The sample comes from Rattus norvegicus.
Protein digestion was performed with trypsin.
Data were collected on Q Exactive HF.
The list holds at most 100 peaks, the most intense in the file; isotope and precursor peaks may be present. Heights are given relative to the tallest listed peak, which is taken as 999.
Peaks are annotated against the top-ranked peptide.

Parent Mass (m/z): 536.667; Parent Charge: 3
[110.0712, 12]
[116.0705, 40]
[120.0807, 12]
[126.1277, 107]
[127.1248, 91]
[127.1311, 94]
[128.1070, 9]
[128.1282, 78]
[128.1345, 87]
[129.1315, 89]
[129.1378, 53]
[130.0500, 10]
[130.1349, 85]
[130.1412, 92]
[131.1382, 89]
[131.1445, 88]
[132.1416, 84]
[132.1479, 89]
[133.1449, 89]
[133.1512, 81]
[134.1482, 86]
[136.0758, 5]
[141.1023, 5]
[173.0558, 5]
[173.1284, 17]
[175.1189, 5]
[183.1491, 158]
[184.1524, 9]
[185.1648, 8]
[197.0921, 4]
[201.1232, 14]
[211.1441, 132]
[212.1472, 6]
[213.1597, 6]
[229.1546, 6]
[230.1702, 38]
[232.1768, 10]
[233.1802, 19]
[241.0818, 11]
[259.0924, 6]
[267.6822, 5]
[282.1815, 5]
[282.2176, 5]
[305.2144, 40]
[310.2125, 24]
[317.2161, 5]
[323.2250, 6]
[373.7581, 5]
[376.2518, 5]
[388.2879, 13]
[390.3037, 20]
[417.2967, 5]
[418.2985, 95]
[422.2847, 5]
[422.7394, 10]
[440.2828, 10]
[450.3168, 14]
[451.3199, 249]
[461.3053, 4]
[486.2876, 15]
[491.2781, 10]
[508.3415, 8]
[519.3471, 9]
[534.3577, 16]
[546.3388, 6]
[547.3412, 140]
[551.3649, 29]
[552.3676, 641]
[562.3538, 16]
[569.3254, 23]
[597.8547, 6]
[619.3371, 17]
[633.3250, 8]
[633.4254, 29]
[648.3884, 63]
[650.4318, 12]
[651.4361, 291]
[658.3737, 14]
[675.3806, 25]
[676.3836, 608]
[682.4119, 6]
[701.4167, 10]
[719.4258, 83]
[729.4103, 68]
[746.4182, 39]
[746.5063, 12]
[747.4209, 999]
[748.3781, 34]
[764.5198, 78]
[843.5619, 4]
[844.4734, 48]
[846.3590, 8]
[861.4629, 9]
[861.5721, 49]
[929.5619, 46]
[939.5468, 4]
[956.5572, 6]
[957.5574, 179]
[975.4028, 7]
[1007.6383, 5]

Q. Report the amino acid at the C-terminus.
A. K = lysine.

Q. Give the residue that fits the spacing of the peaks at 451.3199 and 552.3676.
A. The observed gap, 101.0477, agrees with the residue mass of threonine (T), 101.0477.

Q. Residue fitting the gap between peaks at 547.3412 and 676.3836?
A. Gap: 129.0424 | Match: glutamate (E) | Residue mass: 129.0426

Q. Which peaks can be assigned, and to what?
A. 451.3199 (y1) | 552.3676 (y2) | 651.4361 (y3) | 764.5198 (y4) | 861.5721 (y5) | 418.2985 (b1) | 547.3412 (b2) | 676.3836 (b3) | 747.4209 (b4) | 844.4734 (b5) | 957.5574 (b6) | 534.3577 (y2-H2O) | 267.6822 (y2-H2O^2) | 633.4254 (y3-H2O) | 317.2161 (y3-H2O^2) | 746.5063 (y4-H2O) | 373.7581 (y4-H2O^2) | 843.5619 (y5-H2O) | 422.2847 (y5-H2O^2) | 658.3737 (b3-H2O) | 729.4103 (b4-H2O) | 939.5468 (b6-H2O) | 390.3037 (a1) | 519.3471 (a2) | 648.3884 (a3) | 719.4258 (a4) | 929.5619 (a6) | 173.1284 (int(VT-CO)) | 183.1491 (int(PL-CO)) | 185.1648 (int(LV-CO)) | 201.1232 (int(VT)) | 211.1441 (int(PL)) | 213.1597 (int(LV)) | 241.0818 (int(EE-H2O)) | 259.0924 (int(EE)) | 282.1815 (int(APL)) | 310.2125 (int(PLV)) | 305.2144 (tag ion) | 126.1277 (reporter) | 127.1248 (reporter) | 127.1311 (reporter) | 128.1282 (reporter) | 128.1345 (reporter) | 129.1315 (reporter) | 129.1378 (reporter) | 130.1349 (reporter) | 130.1412 (reporter) | 131.1382 (reporter) | 131.1445 (reporter) | 132.1416 (reporter) | 132.1479 (reporter) | 133.1449 (reporter) | 133.1512 (reporter) | 134.1482 (reporter) | 184.1524 (int(PL-CO) 13C) | 212.1472 (int(PL) 13C)

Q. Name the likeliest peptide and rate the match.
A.
- [+304.2071]-LEEAPLVTK[+304.2071] 99%

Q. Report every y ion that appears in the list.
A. y1, y2, y3, y4 and y5.